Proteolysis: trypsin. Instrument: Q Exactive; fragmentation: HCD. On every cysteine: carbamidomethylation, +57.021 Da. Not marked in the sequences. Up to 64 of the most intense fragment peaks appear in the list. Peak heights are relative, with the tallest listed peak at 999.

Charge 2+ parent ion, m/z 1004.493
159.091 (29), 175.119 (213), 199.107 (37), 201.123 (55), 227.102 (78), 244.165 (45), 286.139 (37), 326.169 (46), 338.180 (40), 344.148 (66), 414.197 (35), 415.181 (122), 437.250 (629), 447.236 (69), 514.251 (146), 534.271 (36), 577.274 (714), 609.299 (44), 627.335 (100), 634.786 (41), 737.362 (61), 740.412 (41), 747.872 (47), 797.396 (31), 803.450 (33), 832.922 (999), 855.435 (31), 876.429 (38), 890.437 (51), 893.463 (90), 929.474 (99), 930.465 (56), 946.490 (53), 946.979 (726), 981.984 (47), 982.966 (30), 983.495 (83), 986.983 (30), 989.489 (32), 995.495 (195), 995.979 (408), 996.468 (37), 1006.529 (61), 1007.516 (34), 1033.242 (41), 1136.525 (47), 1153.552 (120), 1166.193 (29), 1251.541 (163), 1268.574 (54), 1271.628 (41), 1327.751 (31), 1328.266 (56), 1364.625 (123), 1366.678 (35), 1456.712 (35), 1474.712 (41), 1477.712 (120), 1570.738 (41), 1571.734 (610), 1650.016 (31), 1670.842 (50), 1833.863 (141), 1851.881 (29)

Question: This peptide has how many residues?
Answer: 17 residues in total.

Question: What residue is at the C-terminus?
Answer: The residue is arginine (R).

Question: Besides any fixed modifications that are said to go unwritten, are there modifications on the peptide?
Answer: Affirmative: deamidation on N3.

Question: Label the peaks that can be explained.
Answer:
y(1) +R 175.119
y(2) +Y 338.180
y(3) +V 437.250
y(5) +GD 609.299
y(6) +Q 737.362
y(7) +R 893.463
y(9) +ME 1153.552
y(9)++ 577.274
y(10) +D 1268.574
y(10)++ 634.786
y(12)++ +LI 747.872
y(13)++ +V 797.396
y(14)++ +A 832.922
y(15)++ +N(deam) 890.437
y(16)++ +I 946.979
b(3) +DIN(deam) 344.148
b(4) +A 415.181
b(5) +V 514.251
b(6) +L 627.335
b(7) +I 740.412
b(8) +D 855.435
b(11) +MER 1271.628
b(13) +QG 1456.712
b(14) +D 1571.734
b(16) +VY 1833.863
y(4)-H2O 534.271
y(7)-NH3 876.429
y(9)-NH3 1136.525
y(10)-NH3 1251.541
y(11)-NH3 1364.625
y(12)-NH3 1477.712
a(2) 201.123
parent-H2O++ 995.495
parent-NH3++ 995.979
internal-N(deam)AV 286.139

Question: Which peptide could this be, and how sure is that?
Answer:
1. DIN(deam)AVLIDMERQGDVYR | confident, 99%

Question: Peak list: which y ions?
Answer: y1, y2, y3, y5, y6, y7, y9, y10, y12, y13, y14, y15 and y16.